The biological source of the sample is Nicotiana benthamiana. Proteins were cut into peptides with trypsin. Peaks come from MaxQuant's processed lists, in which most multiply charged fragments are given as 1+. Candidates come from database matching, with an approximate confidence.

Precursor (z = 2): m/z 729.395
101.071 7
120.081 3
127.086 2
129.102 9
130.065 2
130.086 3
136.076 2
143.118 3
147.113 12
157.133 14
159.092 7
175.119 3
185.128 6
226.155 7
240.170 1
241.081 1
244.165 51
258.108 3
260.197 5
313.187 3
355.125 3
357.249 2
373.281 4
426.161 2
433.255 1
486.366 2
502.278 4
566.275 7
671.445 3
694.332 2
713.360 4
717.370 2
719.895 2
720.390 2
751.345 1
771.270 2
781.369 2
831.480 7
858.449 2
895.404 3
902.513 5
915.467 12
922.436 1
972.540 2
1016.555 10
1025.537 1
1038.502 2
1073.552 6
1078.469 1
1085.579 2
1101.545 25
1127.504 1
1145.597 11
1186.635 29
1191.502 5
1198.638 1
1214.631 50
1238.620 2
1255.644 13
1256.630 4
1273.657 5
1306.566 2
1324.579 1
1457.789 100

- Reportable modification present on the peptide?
  Yes, list carbamidomethylation on C7.

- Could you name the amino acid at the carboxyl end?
  K, lysine.

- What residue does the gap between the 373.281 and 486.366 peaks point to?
  The gap comes to 113.085. The residue that fits is leucine or isoleucine (L/I), residue mass 113.084.

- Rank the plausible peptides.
  AIQENAC[Carbamidomethyl]NALLLK
Estimated probability: 0.99

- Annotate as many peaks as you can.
  Imm-Q at 101.071, y1-18 at 129.102, y1-17 at 130.086, y1 at 147.113, a2 at 157.133, b2 at 185.128, y2 at 260.197, b3 at 313.187, y3 at 373.281, y4 at 486.366, y6 at 671.445, parent-18^2 at 720.390, y7 at 831.480, y8 at 902.513, y9 at 1016.555, y10 at 1145.597, y11-18 at 1255.644, y11-17 at 1256.630, y11 at 1273.657